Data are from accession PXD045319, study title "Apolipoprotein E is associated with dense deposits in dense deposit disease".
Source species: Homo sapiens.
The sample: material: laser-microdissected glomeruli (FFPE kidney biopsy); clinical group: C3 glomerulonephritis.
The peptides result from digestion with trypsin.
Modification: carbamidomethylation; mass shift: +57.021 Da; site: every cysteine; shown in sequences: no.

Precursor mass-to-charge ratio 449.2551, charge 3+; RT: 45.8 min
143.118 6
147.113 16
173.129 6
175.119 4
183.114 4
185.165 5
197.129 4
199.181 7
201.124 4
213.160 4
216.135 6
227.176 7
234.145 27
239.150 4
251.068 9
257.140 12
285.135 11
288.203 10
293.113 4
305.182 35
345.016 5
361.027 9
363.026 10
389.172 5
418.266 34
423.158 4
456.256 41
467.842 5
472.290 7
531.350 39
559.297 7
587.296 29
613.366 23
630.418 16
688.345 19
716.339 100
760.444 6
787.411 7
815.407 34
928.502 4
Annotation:
147.113 → y1
185.165 → int VL-CO
199.181 → int LL-CO
201.124 → y4-NH3^2
213.160 → int VL
216.135 → y2-H2O
227.176 → int LL
234.145 → y2
239.150 → b2-NH3
305.182 → y3
418.266 → y4
456.256 → b4
531.350 → y5
587.296 → b5
630.418 → y6
688.345 → a6
716.339 → b6
787.411 → a7
815.407 → b7
Peptide candidates:
1. VRAEMEVLLASK - 0.99
Mods: none
Theoretical neutral mass: 1344.7435 Da
Mass error: -0.0 ppm
Share of listed intensity explained: 73%
Cleavages seen: 8 of 11
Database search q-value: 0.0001
Measured neutral mass: 1344.743 Da